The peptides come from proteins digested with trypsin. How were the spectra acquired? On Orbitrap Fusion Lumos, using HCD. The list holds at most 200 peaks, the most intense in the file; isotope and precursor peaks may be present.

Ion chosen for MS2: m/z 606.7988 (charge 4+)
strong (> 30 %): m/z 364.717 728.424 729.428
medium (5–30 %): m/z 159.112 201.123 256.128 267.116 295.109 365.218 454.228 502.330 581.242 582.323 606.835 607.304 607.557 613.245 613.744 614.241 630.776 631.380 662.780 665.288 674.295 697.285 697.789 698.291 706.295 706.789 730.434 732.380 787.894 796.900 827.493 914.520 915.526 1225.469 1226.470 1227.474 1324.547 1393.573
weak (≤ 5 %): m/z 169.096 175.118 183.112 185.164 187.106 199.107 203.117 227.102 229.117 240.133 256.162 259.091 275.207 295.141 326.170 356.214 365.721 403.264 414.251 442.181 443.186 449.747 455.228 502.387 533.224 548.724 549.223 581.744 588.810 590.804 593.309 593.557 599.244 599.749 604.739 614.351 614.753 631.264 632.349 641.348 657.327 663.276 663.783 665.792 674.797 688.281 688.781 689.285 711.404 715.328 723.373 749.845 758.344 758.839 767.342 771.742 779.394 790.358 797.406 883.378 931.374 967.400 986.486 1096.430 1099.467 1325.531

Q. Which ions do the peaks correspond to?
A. 275.207 -> y2, 403.264 -> y3, 502.330 -> y4, 631.380 -> y5, 728.424 -> y6, 364.717 -> y6^2, 827.493 -> y7, 414.251 -> y7^2, 914.520 -> y8, 295.109 -> b2, 442.181 -> b3, 967.400 -> b8, 1096.430 -> b9, 548.724 -> b9^2, 1225.469 -> b10, 613.245 -> b10^2, 1324.547 -> b11, 662.780 -> b11^2, 706.295 -> b12^2, 614.351 -> y5-NH3, 711.404 -> y6-NH3, 1393.573 -> b12-H2O, 697.285 -> b12-H2O^2, 267.116 -> a2, 159.112 -> internal VS-CO, 169.096 -> internal VS-H2O, 187.106 -> internal VS, 199.107 -> internal PE-CO, 201.123 -> internal EV-CO, 227.102 -> internal PE, 229.117 -> internal EV, 259.091 -> internal EE, 295.141 -> internal FF, 326.170 -> internal VPE, 454.228 -> internal PEVQ, 582.323 -> internal PEVQK, 365.218 -> y6^2 iso1, 365.721 -> y6^2 iso2, 443.186 -> b3 iso1, 455.228 -> internal PEVQ iso1, 549.223 -> b9^2 iso1, 613.744 -> b10^2 iso1, 614.241 -> b10^2 iso2, 663.276 -> b11^2 iso1, 663.783 -> b11^2 iso2, 697.789 -> b12-H2O^2 iso1, 698.291 -> b12-H2O^2 iso2, 729.428 -> y6 iso1, 730.434 -> y6 iso2, 915.526 -> y8 iso1, 1226.470 -> b10 iso1, 1227.474 -> b10 iso2

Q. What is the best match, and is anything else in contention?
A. M(+15.99)FFASHTEEEVSVSVPEVQKK (99%)

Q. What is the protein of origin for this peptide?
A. Titin (Ttn, A2ASS6), residues 10133 to 10153.